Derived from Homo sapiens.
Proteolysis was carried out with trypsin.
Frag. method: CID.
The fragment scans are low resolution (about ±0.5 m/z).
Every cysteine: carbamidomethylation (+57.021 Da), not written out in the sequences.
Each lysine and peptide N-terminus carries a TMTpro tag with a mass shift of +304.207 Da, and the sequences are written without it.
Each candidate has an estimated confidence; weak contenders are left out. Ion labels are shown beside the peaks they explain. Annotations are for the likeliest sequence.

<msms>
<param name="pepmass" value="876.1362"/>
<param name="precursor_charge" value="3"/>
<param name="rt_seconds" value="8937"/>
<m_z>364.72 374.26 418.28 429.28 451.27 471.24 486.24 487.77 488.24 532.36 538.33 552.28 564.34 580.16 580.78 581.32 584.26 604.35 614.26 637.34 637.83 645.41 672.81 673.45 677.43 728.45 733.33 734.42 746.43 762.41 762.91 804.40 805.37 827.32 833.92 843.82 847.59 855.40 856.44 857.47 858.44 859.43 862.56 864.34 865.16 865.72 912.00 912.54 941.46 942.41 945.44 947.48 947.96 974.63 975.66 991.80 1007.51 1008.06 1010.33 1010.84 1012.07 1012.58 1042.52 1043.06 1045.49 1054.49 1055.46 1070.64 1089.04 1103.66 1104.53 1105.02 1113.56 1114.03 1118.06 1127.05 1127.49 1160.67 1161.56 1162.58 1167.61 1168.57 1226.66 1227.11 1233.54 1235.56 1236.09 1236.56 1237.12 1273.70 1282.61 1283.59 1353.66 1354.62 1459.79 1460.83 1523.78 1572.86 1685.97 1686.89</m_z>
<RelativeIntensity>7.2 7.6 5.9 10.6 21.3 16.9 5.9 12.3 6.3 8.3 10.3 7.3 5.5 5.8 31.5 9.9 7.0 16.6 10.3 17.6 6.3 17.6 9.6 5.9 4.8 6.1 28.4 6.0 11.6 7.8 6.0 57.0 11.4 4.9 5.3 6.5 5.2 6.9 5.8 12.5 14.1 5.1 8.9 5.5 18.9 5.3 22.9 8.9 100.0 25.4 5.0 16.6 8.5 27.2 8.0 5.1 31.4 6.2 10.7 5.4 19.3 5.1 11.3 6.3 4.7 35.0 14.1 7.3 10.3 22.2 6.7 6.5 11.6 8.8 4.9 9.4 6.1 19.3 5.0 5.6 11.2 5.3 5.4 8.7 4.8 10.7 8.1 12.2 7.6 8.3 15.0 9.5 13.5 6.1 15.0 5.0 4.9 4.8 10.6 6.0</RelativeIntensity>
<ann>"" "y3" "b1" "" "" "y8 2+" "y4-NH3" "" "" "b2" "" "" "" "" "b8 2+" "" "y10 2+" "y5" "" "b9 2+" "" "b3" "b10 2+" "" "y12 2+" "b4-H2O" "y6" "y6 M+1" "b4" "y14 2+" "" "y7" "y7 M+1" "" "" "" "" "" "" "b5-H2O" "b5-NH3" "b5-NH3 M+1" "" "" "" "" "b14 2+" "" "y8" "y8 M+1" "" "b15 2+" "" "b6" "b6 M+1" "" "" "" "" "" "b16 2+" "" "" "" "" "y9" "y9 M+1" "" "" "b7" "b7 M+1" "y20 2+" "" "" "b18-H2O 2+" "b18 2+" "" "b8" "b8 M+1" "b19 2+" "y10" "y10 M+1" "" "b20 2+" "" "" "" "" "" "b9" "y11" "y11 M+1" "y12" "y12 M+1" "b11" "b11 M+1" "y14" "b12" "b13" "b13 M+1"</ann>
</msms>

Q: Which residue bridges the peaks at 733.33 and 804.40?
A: Spacing 71.07 -> alanine (A), residue mass 71.04.

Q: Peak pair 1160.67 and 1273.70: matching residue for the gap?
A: A gap of 113.03 fits leucine or isoleucine (L/I), residue mass 113.08.

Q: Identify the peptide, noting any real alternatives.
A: LNLTEVEGLADLIHAETEAQR, 0.99

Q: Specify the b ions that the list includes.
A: b1, b2, b3, b4, b6, b7, b8, b9, b10, b11, b12, b13, b14, b15, b16, b18, b19 and b20.

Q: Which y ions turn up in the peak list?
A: y3, y5, y6, y7, y8, y9, y10, y11, y12, y14 and y20.